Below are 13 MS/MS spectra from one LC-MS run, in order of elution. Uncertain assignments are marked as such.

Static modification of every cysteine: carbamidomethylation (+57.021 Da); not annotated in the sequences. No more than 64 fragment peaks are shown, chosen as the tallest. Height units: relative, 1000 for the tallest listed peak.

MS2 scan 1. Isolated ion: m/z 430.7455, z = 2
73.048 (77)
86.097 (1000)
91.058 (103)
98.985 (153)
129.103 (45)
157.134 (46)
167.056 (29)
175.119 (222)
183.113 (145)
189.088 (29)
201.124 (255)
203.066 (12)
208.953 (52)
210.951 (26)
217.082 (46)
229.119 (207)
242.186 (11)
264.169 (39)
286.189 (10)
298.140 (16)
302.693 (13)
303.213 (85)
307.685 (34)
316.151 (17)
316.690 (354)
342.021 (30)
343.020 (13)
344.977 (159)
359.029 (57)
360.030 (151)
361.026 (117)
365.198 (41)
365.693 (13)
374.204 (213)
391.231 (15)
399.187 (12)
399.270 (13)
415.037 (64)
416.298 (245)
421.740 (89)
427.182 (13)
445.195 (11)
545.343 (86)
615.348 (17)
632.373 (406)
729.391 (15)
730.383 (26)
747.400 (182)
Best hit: IDSELKR
Match confidence: 99%
Assigned peaks:
73.048 (77) unassigned
86.097 (1000) Imm-L/I
91.058 (103) unassigned
98.985 (153) unassigned
129.103 (45) unassigned
157.134 (46) unassigned
167.056 (29) unassigned
175.119 (222) y1+
183.113 (145) unassigned
189.088 (29) internal-SE-CO
201.124 (255) a2+
203.066 (12) internal-DS
208.953 (52) unassigned
210.951 (26) unassigned
217.082 (46) internal-SE
229.119 (207) b2+
242.186 (11) internal-LK
264.169 (39) y4-H2O++
286.189 (10) y2-NH3+
298.140 (16) b3-H2O+
302.693 (13) unassigned
303.213 (85) y2+
307.685 (34) y5-H2O++
316.151 (17) b3+
316.690 (354) y5++
342.021 (30) unassigned
343.020 (13) unassigned
344.977 (159) unassigned
359.029 (57) unassigned
360.030 (151) unassigned
361.026 (117) unassigned
365.198 (41) y6-H2O++
365.693 (13) y6-NH3++
374.204 (213) y6++
391.231 (15) unassigned
399.187 (12) unassigned
399.270 (13) y3-NH3+
415.037 (64) unassigned
416.298 (245) y3+
421.740 (89) precursor-H2O++
427.182 (13) b4-H2O+
445.195 (11) b4+
545.343 (86) y4+
615.348 (17) y5-NH3+
632.373 (406) y5+
729.391 (15) y6-H2O+
730.383 (26) unassigned
747.400 (182) y6+

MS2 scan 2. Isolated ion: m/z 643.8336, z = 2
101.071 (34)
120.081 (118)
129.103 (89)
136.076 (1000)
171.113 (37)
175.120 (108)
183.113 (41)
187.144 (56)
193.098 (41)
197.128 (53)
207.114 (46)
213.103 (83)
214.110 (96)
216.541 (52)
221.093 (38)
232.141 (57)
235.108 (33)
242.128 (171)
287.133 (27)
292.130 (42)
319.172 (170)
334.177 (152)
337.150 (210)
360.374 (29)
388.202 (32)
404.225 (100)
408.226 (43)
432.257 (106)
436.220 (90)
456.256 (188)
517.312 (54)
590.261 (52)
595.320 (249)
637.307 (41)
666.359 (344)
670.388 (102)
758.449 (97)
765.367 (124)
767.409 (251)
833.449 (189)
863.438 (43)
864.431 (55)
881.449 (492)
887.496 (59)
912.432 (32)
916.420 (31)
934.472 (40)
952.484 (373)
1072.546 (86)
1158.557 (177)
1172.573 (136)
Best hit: LGYANTAYISGR as its M+1 isotope
Match confidence: 99%
Assigned peaks:
101.071 (34) unassigned
120.081 (118) unassigned
129.103 (89) unassigned
136.076 (1000) Imm-Y
171.113 (37) b2+
175.120 (108) y1+
183.113 (41) unassigned
187.144 (56) unassigned
193.098 (41) internal-GY-CO
197.128 (53) unassigned
207.114 (46) internal-YA-CO
213.103 (83) unassigned
214.110 (96) unassigned
216.541 (52) unassigned
221.093 (38) internal-GY
232.141 (57) y2+
235.108 (33) internal-YA
242.128 (171) unassigned
287.133 (27) internal-ANT
292.130 (42) internal-GYA
319.172 (170) y3+
334.177 (152) b3+
337.150 (210) unassigned
360.374 (29) unassigned
388.202 (32) unassigned
404.225 (100) unassigned
408.226 (43) unassigned
432.257 (106) y4+
436.220 (90) unassigned
456.256 (188) unassigned
517.312 (54) unassigned
590.261 (52) unassigned
595.320 (249) y5+
637.307 (41) unassigned
666.359 (344) y6+
670.388 (102) unassigned
758.449 (97) unassigned
765.367 (124) unassigned
767.409 (251) y7+
833.449 (189) unassigned
863.438 (43) y8-H2O+
864.431 (55) y8-NH3+
881.449 (492) y8+
887.496 (59) unassigned
912.432 (32) unassigned
916.420 (31) unassigned
934.472 (40) y9-H2O+
952.484 (373) y9+
1072.546 (86) unassigned
1158.557 (177) unassigned
1172.573 (136) y11+

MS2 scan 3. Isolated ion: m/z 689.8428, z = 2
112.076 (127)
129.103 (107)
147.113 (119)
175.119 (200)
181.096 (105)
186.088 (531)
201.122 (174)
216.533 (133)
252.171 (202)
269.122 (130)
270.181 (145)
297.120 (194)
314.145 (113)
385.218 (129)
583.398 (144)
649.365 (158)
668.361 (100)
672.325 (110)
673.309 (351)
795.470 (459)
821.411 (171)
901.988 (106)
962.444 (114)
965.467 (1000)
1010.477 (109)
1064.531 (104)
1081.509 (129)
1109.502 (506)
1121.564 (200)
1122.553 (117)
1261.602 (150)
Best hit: ANAGVGSGDFVEVR as its M+1 isotope
Match confidence: 99%
Assigned peaks:
112.076 (127) unassigned
129.103 (107) unassigned
147.113 (119) unassigned
175.119 (200) y1+
181.096 (105) unassigned
186.088 (531) b2+
201.122 (174) unassigned
216.533 (133) unassigned
252.171 (202) unassigned
269.122 (130) unassigned
270.181 (145) unassigned
297.120 (194) b4-NH3+
314.145 (113) b4+
385.218 (129) y3-H2O+
583.398 (144) unassigned
649.365 (158) y5+
668.361 (100) unassigned
672.325 (110) unassigned
673.309 (351) unassigned
795.470 (459) unassigned
821.411 (171) y7+
901.988 (106) unassigned
962.444 (114) unassigned
965.467 (1000) y9+
1010.477 (109) unassigned
1064.531 (104) y10+
1081.509 (129) unassigned
1109.502 (506) unassigned
1121.564 (200) y11+
1122.553 (117) unassigned
1261.602 (150) unassigned

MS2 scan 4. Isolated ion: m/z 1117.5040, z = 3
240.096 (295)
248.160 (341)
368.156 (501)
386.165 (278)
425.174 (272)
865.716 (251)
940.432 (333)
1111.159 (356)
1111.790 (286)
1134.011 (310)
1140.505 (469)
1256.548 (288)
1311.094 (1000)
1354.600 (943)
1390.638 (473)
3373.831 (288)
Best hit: QQQGEASPAADAGQAKQDDVVDAEFSEVDDTK as its M+1 isotope
Match confidence: 40%
Next best: Q(+0.98)QQGEASPAADAGQAKQDDVVDAEFSEVDDTK, probability 15%
Assigned peaks for the leading candidate:
240.096 (295) b2-NH3+
248.160 (341) y2+
368.156 (501) b3-NH3+
386.165 (278) internal-QGEA
425.174 (272) b4-NH3+
865.716 (251) unassigned
940.432 (333) y8+
1111.159 (356) precursor-H2O+++
1111.790 (286) unassigned
1134.011 (310) y21++
1140.505 (469) y10+
1256.548 (288) unassigned
1311.094 (1000) y25++
1354.600 (943) y12+
1390.638 (473) unassigned
3373.831 (288) unassigned

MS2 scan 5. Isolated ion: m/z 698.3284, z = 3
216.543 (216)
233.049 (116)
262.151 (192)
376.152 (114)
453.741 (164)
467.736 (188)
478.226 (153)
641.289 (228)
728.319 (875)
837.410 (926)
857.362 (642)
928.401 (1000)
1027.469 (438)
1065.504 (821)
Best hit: YGLKPDYPMVAESYSESR as its M+1 isotope
Match confidence: 99%
Assigned peaks:
216.543 (216) unassigned
233.049 (116) unassigned
262.151 (192) y2+
376.152 (114) internal-PDY
453.741 (164) unassigned
467.736 (188) b8++
478.226 (153) y4+
641.289 (228) y5+
728.319 (875) y6+
837.410 (926) b7+
857.362 (642) y7+
928.401 (1000) y8+
1027.469 (438) y9+
1065.504 (821) b9+

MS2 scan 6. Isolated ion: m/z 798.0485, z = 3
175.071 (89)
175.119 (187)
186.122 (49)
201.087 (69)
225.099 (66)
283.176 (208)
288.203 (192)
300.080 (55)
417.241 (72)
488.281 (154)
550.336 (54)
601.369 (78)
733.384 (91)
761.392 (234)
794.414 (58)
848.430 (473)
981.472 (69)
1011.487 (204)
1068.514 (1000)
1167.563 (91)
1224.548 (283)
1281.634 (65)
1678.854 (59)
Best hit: DSDGGPGKPVAEGGVGYSCLAELR as its M+1 isotope
Match confidence: 99%
Assigned peaks:
175.071 (89) a2+
175.119 (187) y1+
186.122 (49) internal-GK
201.087 (69) internal-AE
225.099 (66) unassigned
283.176 (208) internal-PGK
288.203 (192) y2+
300.080 (55) b3-H2O+
417.241 (72) y3+
488.281 (154) y4+
550.336 (54) internal-PGKPVA
601.369 (78) y5+
733.384 (91) unassigned
761.392 (234) y6+
794.414 (58) unassigned
848.430 (473) y7+
981.472 (69) b11+
1011.487 (204) y8+
1068.514 (1000) y9+
1167.563 (91) y10+
1224.548 (283) b14+
1281.634 (65) y12+
1678.854 (59) unassigned

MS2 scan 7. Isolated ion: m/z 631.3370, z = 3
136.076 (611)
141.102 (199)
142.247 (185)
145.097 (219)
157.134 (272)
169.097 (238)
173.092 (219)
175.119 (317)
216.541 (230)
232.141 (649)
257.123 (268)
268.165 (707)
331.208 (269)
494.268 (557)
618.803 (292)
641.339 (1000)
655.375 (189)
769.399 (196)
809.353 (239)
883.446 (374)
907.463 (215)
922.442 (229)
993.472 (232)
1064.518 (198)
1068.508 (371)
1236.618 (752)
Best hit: ATIAANLPAGQNQFYVGR as its M+1 isotope
Match confidence: 99%
Assigned peaks:
136.076 (611) Imm-Y
141.102 (199) internal-PA-CO
142.247 (185) unassigned
145.097 (219) a2+
157.134 (272) unassigned
169.097 (238) internal-PA
173.092 (219) b2+
175.119 (317) y1+
216.541 (230) unassigned
232.141 (649) y2+
257.123 (268) internal-AAN
268.165 (707) b3-H2O+
331.208 (269) y3+
494.268 (557) y4+
618.803 (292) y11++
641.339 (1000) y5+
655.375 (189) b7+
769.399 (196) y6+
809.353 (239) unassigned
883.446 (374) y7+
907.463 (215) unassigned
922.442 (229) unassigned
993.472 (232) unassigned
1064.518 (198) unassigned
1068.508 (371) y9+
1236.618 (752) y11+

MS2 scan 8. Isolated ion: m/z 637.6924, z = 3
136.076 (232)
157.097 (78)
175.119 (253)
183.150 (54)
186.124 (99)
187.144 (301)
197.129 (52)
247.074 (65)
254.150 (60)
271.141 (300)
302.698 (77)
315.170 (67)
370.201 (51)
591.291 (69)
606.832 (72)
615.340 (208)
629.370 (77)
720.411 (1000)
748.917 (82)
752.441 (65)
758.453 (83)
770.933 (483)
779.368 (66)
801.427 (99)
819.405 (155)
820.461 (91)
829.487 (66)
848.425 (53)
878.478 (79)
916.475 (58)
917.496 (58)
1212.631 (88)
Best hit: GVNVTPIPGGNRFEAIIR as its M+1 isotope
Match confidence: 90%
Assigned peaks:
136.076 (232) unassigned
157.097 (78) b2+
175.119 (253) y1+
183.150 (54) unassigned
186.124 (99) unassigned
187.144 (301) unassigned
197.129 (52) unassigned
247.074 (65) unassigned
254.150 (60) unassigned
271.141 (300) b3+
302.698 (77) unassigned
315.170 (67) unassigned
370.201 (51) unassigned
591.291 (69) unassigned
606.832 (72) y11-NH3++
615.340 (208) y11++
629.370 (77) unassigned
720.411 (1000) y13++
748.917 (82) unassigned
752.441 (65) unassigned
758.453 (83) unassigned
770.933 (483) y14++
779.368 (66) unassigned
801.427 (99) unassigned
819.405 (155) unassigned
820.461 (91) y15++
829.487 (66) unassigned
848.425 (53) unassigned
878.478 (79) unassigned
916.475 (58) unassigned
917.496 (58) unassigned
1212.631 (88) unassigned

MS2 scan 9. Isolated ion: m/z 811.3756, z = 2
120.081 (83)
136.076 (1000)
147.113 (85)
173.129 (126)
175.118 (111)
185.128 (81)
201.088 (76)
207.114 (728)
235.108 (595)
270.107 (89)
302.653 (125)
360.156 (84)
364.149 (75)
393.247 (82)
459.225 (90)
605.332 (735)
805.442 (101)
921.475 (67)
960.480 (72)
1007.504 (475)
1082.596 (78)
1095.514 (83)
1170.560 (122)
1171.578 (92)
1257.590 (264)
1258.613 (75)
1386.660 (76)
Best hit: YAESYSDSLPDFVK as its M+1 isotope
Match confidence: 99%
Assigned peaks:
120.081 (83) Imm-F
136.076 (1000) Imm-Y
147.113 (85) y1+
173.129 (126) unassigned
175.118 (111) unassigned
185.128 (81) unassigned
201.088 (76) internal-AE
207.114 (728) a2+
235.108 (595) b2+
270.107 (89) unassigned
302.653 (125) unassigned
360.156 (84) internal-PDF
364.149 (75) b3+
393.247 (82) y3+
459.225 (90) internal-PDFV
605.332 (735) y5+
805.442 (101) y7+
921.475 (67) unassigned
960.480 (72) unassigned
1007.504 (475) y9+
1082.596 (78) unassigned
1095.514 (83) unassigned
1170.560 (122) y10+
1171.578 (92) unassigned
1257.590 (264) y11+
1258.613 (75) unassigned
1386.660 (76) y12+

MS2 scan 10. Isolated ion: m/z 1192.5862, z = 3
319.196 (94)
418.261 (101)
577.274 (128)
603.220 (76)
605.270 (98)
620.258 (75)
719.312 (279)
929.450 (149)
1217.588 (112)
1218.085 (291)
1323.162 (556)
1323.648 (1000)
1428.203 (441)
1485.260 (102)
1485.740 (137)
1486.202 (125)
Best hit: VPMGGYNPLPNPELAAARPGAYMGMGQTAENVATK as its M+2 isotope
Match confidence: 55%
Assigned peaks:
319.196 (94) y3+
418.261 (101) y4+
577.274 (128) a6+
603.220 (76) unassigned
605.270 (98) b6+
620.258 (75) unassigned
719.312 (279) b7+
929.450 (149) b9+
1217.588 (112) y24++
1218.085 (291) y24++ isotope
1323.162 (556) unassigned
1323.648 (1000) unassigned
1428.203 (441) y28++
1485.260 (102) unassigned
1485.740 (137) unassigned
1486.202 (125) unassigned

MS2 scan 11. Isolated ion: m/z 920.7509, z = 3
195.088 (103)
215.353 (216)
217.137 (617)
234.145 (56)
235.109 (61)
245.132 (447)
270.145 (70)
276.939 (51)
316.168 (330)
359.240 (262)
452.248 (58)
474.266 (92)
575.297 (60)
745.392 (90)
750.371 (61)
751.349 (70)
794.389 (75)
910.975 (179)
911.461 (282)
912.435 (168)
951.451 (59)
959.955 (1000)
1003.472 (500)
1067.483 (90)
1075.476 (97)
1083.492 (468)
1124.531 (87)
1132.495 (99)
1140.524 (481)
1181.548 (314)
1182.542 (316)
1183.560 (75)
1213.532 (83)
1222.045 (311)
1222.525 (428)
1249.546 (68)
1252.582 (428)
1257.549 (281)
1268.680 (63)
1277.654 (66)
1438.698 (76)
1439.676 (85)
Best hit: MLAYNCSPSFNWEANLDRDDIAR as its M+2 isotope
Match confidence: 90%
Assigned peaks:
195.088 (103) unassigned
215.353 (216) unassigned
217.137 (617) a2+
234.145 (56) unassigned
235.109 (61) internal-AY
245.132 (447) b2+
270.145 (70) unassigned
276.939 (51) unassigned
316.168 (330) b3+
359.240 (262) y3+
452.248 (58) unassigned
474.266 (92) y4+
575.297 (60) unassigned
745.392 (90) y6+
750.371 (61) unassigned
751.349 (70) unassigned
794.389 (75) y13++
910.975 (179) unassigned
911.461 (282) unassigned
912.435 (168) unassigned
951.451 (59) y16-NH3++
959.955 (1000) y16++
1003.472 (500) y17++
1067.483 (90) unassigned
1075.476 (97) unassigned
1083.492 (468) y18++
1124.531 (87) unassigned
1132.495 (99) unassigned
1140.524 (481) y19++
1181.548 (314) unassigned
1182.542 (316) unassigned
1183.560 (75) unassigned
1213.532 (83) y20-NH3++
1222.045 (311) y20++
1222.525 (428) unassigned
1249.546 (68) unassigned
1252.582 (428) unassigned
1257.549 (281) y21++
1268.680 (63) unassigned
1277.654 (66) unassigned
1438.698 (76) unassigned
1439.676 (85) unassigned

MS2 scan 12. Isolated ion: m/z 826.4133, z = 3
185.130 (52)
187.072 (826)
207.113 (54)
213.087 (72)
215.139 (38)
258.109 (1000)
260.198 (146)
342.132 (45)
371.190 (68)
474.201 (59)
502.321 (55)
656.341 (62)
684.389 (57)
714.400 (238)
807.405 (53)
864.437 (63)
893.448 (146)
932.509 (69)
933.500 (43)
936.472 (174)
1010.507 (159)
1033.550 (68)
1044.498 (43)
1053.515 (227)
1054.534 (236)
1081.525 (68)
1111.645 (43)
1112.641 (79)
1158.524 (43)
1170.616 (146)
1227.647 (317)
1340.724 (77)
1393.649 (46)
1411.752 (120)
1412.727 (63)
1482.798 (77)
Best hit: DAALSFSGNMAALGHTFAPDEILK as its M+1 isotope
Match confidence: 99%
Assigned peaks:
185.130 (52) internal-AL
187.072 (826) b2+
207.113 (54) unassigned
213.087 (72) internal-PD
215.139 (38) unassigned
258.109 (1000) b3+
260.198 (146) y2+
342.132 (45) internal-PDE
371.190 (68) b4+
474.201 (59) unassigned
502.321 (55) y4+
656.341 (62) unassigned
684.389 (57) unassigned
714.400 (238) y6+
807.405 (53) unassigned
864.437 (63) y16++
893.448 (146) unassigned
932.509 (69) y8+
933.500 (43) unassigned
936.472 (174) y18++
1010.507 (159) unassigned
1033.550 (68) y9+
1044.498 (43) y20-H2O++
1053.515 (227) y20++
1054.534 (236) unassigned
1081.525 (68) unassigned
1111.645 (43) unassigned
1112.641 (79) unassigned
1158.524 (43) unassigned
1170.616 (146) y10+
1227.647 (317) y11+
1340.724 (77) y12+
1393.649 (46) unassigned
1411.752 (120) y13+
1412.727 (63) unassigned
1482.798 (77) y14+

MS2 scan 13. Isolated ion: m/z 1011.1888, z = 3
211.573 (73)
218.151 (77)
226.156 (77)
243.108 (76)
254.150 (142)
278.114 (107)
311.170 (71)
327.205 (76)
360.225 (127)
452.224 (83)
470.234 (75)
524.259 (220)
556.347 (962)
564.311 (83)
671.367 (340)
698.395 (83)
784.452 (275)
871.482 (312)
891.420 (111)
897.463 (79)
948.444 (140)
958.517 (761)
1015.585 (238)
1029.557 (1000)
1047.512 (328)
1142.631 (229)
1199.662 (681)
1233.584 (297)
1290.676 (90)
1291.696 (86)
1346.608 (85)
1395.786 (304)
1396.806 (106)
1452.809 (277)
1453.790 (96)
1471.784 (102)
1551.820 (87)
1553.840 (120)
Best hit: IAAQGTDYAGVADMLTGPVGIASSIDPVAAAK as its M+1 isotope
Match confidence: 99%
Assigned peaks:
211.573 (73) unassigned
218.151 (77) y2+
226.156 (77) unassigned
243.108 (76) unassigned
254.150 (142) internal-GPV
278.114 (107) unassigned
311.170 (71) internal-GPVG
327.205 (76) unassigned
360.225 (127) y4+
452.224 (83) unassigned
470.234 (75) unassigned
524.259 (220) unassigned
556.347 (962) y6+
564.311 (83) unassigned
671.367 (340) y7+
698.395 (83) y15++
784.452 (275) y8+
871.482 (312) y9+
891.420 (111) b9+
897.463 (79) unassigned
948.444 (140) b10+
958.517 (761) y10+
1015.585 (238) unassigned
1029.557 (1000) y11+
1047.512 (328) b11+
1142.631 (229) y12+
1199.662 (681) y13+
1233.584 (297) b13+
1290.676 (90) unassigned
1291.696 (86) unassigned
1346.608 (85) b14-H2O+
1395.786 (304) y15+
1396.806 (106) unassigned
1452.809 (277) y16+
1453.790 (96) unassigned
1471.784 (102) unassigned
1551.820 (87) unassigned
1553.840 (120) y17+

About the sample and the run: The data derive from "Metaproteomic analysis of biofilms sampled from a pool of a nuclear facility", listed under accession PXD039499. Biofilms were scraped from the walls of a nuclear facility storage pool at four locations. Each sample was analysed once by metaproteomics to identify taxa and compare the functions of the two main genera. Bead-beating extraction, short SDS-PAGE band, reduction and alkylation, trypsin digestion; nanoLC on C18, 60 min gradient, Q Exactive HF data-dependent top20. Enzyme used for proteolysis: trypsin. Acquisition was done on Q Exactive HF.